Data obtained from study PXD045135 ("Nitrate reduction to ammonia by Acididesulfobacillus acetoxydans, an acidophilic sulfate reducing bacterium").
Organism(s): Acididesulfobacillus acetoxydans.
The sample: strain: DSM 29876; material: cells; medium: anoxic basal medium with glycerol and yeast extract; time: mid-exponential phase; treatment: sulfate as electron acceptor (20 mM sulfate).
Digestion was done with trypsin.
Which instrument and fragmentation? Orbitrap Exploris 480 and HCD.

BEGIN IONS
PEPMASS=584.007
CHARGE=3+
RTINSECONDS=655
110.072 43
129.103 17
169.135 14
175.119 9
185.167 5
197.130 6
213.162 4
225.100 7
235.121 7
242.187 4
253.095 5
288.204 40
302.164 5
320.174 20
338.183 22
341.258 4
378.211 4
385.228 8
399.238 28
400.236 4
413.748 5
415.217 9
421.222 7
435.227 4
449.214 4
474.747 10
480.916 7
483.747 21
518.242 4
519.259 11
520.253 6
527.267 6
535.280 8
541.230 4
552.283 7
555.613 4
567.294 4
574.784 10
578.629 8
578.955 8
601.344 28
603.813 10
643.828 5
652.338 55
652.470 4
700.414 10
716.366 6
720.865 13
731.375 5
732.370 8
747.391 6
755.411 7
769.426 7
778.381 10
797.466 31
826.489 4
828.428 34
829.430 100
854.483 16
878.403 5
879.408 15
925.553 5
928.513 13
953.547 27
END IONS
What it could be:
#1 VLQEREVVPVGGSKPR	90%
Elemental formula: C76H132N24O23; Monoisotopic mass: 1748.9897 Da; Intensity explained: 22%; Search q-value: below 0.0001; Source protein: HTH-type transcriptional regulatory protein TyrR (DEACI_1796, A0A8S0VWR4); Protein's organism: Acididesulfobacillus acetoxydans; Neutral mass: 1748.999 Da; Order taken from the database: V1-L2, Q3-E6, G11-P15
Assignments: 175.119 y1 | 601.344 y6 | 700.414 y7 | 797.466 y8 | 399.238 y8(2+) | 769.426 y14(2+) | 213.162 b2 | 755.411 b6 | 378.211 b6(2+) | 854.483 b7 | 953.547 b8 | 185.167 a2 | 925.553 a8
Another precursor seems to contribute: LSHPGGDVDLR/2 at m/z 583.31, with 288.204 y2 | 338.183 b3 | 731.375 y7 | 828.428 y8 | 878.403 b9